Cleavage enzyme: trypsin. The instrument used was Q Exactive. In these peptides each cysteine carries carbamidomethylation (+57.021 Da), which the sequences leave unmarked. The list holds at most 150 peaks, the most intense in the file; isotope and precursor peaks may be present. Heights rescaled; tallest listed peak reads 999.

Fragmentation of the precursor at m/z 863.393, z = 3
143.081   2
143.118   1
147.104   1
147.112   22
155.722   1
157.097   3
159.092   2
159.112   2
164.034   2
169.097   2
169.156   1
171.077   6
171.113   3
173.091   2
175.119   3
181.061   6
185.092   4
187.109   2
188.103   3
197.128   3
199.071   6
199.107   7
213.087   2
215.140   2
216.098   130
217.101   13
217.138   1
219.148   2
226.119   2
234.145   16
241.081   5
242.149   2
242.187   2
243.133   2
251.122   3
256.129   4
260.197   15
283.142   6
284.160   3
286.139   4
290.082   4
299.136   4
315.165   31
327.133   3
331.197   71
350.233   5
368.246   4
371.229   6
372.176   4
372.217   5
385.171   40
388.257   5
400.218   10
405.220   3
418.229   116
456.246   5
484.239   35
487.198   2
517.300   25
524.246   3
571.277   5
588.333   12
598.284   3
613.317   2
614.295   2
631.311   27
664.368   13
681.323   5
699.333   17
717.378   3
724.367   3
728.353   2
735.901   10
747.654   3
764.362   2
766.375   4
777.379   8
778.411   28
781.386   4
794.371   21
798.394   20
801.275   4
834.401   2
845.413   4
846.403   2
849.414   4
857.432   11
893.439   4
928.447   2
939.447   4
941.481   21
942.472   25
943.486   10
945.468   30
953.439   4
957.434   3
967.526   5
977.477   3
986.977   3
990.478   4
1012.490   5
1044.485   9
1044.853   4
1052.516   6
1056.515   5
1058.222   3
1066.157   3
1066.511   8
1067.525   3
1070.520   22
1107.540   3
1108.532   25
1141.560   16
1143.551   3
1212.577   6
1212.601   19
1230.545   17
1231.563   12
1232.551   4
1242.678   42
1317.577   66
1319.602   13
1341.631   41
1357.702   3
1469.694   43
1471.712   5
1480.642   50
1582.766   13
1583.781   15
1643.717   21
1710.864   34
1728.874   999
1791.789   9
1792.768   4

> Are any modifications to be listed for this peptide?
None to report.

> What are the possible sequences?
* SQVPTGEVFYYSCEYNFVSPSK, 99%

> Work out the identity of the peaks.
y1 = 147.112, y2 = 234.145, y3 = 331.197, y4 = 418.229, y5 = 517.300, y6 = 664.368, y7 = 778.411, y8 = 941.481, y9 = 1070.520, y10 = 1230.545, y11 = 1317.577, y12 = 1480.642, y13 = 1643.717, b2 = 216.098, b3 = 315.165, b7 = 699.333, b8 = 798.394, b9 = 945.468, b10 = 1108.532, y3-H2O^2+ = 157.097, y4-H2O = 400.218, y9-H2O = 1052.516, b2-NH3 = 199.071, b7-H2O = 681.323, b9-NH3 = 928.447, b15-H2O = 1792.768, a2 = 188.103, int PTG = 256.129, int VSP = 284.160, int GEV = 286.139, int PTGE = 385.171, int PTGEV = 484.239, int YNFV = 524.246, int PTGEVF = 631.311, b2 M+1 = 217.101

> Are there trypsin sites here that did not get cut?
No, none.

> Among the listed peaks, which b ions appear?
b2, b3, b7, b8, b9 and b10.

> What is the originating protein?
Complement factor H-related protein 1 (CFHR1, Q03591), residues 43 to 64; number of other genes with the same peptide: 2.

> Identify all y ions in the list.
y1, y2, y3, y4, y5, y6, y7, y8, y9, y10, y11, y12 and y13.